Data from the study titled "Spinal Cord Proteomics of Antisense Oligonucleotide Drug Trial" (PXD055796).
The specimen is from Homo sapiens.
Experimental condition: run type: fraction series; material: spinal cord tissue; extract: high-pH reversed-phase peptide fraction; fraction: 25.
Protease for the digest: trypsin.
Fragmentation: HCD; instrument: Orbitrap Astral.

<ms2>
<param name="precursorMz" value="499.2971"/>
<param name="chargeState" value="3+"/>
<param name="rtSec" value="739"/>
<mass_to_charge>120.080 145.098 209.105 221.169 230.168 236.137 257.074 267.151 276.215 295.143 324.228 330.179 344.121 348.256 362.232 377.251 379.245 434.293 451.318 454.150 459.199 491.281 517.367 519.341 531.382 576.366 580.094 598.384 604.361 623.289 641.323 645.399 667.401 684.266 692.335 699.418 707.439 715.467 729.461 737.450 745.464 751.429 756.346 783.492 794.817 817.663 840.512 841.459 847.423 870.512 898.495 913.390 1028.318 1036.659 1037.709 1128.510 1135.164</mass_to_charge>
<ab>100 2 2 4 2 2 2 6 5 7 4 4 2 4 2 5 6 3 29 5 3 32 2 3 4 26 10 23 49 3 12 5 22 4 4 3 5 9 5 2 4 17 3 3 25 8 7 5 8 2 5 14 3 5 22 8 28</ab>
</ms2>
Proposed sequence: [+304.2071]-GEIFFFK[+304.2071] (50%); or [+304.2071]-GELFFFK[+304.2071] (50%)
Assigned peaks (best match):
ion	m/z
immonium F	120.080
internal FF	295.143
b1	362.232
y1-NH3	434.293
y1	451.318
b2	491.281
a3	576.366
y2	598.384
b3	604.361
y3	745.464
b4	751.429
b5	898.495